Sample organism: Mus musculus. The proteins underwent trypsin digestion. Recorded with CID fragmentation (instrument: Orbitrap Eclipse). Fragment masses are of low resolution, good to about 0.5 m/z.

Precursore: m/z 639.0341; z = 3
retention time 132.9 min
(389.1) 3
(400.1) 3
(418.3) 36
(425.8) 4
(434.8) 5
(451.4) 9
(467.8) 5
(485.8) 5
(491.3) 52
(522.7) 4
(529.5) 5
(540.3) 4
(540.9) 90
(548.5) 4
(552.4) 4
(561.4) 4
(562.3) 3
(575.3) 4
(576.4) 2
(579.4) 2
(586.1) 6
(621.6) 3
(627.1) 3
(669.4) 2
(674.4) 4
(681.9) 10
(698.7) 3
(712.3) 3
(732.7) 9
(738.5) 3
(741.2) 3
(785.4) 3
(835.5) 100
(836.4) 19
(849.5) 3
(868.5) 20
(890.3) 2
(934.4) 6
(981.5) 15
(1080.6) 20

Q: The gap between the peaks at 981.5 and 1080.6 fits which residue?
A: Measured gap 99.1 versus residue mass 99.1: a match to valine (V).

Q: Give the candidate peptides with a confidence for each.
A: [TMTpro]-FSITDLVPYSVTLR - 0.99

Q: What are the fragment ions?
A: 835.5 is y7; 540.9 is b7++; 491.3 is b6++; 418.3 is y7++; 1080.6 is b7; 868.5 is b5; 836.4 is y7 isotope; 981.5 is b6; 732.7 is y13++; 934.4 is y8; 467.8 is y8++; 575.3 is y5; 738.5 is y6

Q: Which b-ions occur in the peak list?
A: b5, b6 and b7.

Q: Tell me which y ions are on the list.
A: y5, y6, y7, y8 and y13.

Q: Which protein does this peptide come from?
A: Heat shock 70 kDa protein 4L (Hspa4l, P48722), residues 392 to 405.

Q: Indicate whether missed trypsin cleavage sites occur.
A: It has none.